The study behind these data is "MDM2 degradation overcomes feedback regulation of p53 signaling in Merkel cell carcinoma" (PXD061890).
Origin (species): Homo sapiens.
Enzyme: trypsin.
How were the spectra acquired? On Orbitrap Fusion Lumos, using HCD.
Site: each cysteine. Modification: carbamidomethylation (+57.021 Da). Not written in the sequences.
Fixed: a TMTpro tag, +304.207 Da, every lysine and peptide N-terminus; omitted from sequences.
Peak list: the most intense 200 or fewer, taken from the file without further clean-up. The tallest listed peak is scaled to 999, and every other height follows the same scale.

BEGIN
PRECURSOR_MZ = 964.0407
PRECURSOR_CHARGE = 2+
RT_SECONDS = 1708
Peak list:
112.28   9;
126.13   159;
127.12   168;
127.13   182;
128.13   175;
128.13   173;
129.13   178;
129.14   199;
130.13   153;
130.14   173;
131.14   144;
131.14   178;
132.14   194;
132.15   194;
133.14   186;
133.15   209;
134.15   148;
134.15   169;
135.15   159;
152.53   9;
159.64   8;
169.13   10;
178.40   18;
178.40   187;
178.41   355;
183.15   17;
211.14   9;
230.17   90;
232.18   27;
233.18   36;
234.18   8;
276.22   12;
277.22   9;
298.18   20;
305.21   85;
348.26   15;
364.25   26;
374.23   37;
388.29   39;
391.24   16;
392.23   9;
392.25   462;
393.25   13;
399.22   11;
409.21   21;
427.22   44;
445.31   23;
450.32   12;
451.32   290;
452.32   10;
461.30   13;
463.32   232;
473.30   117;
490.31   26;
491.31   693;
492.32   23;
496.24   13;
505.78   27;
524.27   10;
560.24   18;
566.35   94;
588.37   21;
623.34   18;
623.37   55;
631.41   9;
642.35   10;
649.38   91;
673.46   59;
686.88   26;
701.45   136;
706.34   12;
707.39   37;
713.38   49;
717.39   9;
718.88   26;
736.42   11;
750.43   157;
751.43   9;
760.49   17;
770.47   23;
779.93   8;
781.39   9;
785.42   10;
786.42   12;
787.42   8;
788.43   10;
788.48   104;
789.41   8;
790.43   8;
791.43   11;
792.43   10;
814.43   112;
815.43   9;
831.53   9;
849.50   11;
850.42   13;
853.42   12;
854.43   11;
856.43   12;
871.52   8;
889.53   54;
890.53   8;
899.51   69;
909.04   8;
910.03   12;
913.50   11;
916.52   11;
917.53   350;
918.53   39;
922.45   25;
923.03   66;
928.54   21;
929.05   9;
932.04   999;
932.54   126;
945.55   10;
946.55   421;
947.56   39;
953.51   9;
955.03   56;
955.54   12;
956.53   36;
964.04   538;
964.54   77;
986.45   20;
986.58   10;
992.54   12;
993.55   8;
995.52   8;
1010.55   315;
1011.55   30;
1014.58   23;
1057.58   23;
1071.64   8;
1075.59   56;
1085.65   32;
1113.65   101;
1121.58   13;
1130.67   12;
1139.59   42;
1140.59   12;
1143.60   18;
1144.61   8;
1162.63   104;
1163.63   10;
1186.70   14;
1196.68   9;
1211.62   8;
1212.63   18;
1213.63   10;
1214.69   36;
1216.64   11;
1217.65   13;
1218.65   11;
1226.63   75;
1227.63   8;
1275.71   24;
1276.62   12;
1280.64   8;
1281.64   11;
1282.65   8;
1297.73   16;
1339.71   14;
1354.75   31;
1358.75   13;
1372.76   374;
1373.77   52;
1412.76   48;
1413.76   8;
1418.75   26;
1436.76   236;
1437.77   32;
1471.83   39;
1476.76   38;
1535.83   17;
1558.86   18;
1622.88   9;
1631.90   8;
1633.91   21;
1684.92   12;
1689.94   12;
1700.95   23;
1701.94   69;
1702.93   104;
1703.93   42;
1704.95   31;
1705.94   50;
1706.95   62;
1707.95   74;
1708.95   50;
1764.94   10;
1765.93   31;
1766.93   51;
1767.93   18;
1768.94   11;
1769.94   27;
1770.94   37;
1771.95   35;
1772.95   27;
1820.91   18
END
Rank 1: SVPLSEPVTM[Oxidation]DK
Est. probability: 99%
Protein: RNA helicase aquarius (AQR, O60306)
Fragment matches:
- 451.32: y(1)
- 566.35: y(2)
- 713.38: y(3)
- 814.43: y(4)
- 913.50: y(5)
- 1010.55: y(6)
- 505.78: y(6)(2+)
- 1139.59: y(7)
- 1226.63: y(8)
- 1339.71: y(9)
- 1436.76: y(10)
- 718.88: y(10)(2+)
- 1535.83: y(11)
- 392.25: b(1)
- 491.31: b(2)
- 588.37: b(3)
- 701.45: b(4)
- 788.48: b(5)
- 917.53: b(6)
- 1014.58: b(7)
- 1113.65: b(8)
- 1214.69: b(9)
- 1476.76: b(11)
- 649.38: y(3)-64
- 750.43: y(4)-64
- 849.50: y(5)-64
- 946.55: y(6)-64
- 992.54: y(6)-18
- 1075.59: y(7)-64
- 1121.58: y(7)-18
- 1162.63: y(8)-64
- 1275.71: y(9)-64
- 1372.76: y(10)-64
- 1418.75: y(10)-18
- 686.88: y(10)-64(2+)
- 1471.83: y(11)-64
- 473.30: b(2)-18
- 770.47: b(5)-18
- 899.51: b(6)-18
- 1196.68: b(9)-18
- 1297.73: b(10)-64
- 1412.76: b(11)-64
- 364.25: a(1)
- 463.32: a(2)
- 673.46: a(4)
- 760.49: a(5)
- 889.53: a(6)
- 986.58: a(7)
- 1085.65: a(8)
- 1186.70: a(9)
- 932.04: precursor-64(2+)
- 955.03: precursor-18(2+)
- 964.04: precursor(2+)
- 183.15: internal-PL-28
- 211.14: internal-PL
- 298.18: internal-PLS
- 427.22: internal-PLSE
- 524.27: internal-PLSEP
- 560.24: internal-PVTM[Oxidation]D
- 623.34: internal-PLSEPV
- 305.21: tag ion
- 126.13: reporter ion
- 127.12: reporter ion
- 127.13: reporter ion
- 128.13: reporter ion
- 128.13: reporter ion
- 129.13: reporter ion
- 129.14: reporter ion
- 130.13: reporter ion
- 130.14: reporter ion
- 131.14: reporter ion
- 131.14: reporter ion
- 132.14: reporter ion
- 132.15: reporter ion
- 133.14: reporter ion
- 133.15: reporter ion
- 134.15: reporter ion
- 134.15: reporter ion
- 135.15: reporter ion
- 393.25: b(1) iso1
- 452.32: y(1) iso1
- 492.32: b(2) iso1
- 751.43: y(4)-64 iso1
- 815.43: y(4) iso1
- 890.53: a(6) iso1
- 918.53: b(6) iso1
- 932.54: precursor-64(2+) iso1
- 947.56: y(6)-64 iso1
- 955.54: precursor-18(2+) iso1
- 964.54: precursor(2+) iso1
- 993.55: y(6)-18 iso1
- 1011.55: y(6) iso1
- 1140.59: y(7) iso1
- 1163.63: y(8)-64 iso1
- 1227.63: y(8) iso1
- 1373.77: y(10)-64 iso1
- 1413.76: b(11)-64 iso1
- 1437.77: y(10) iso1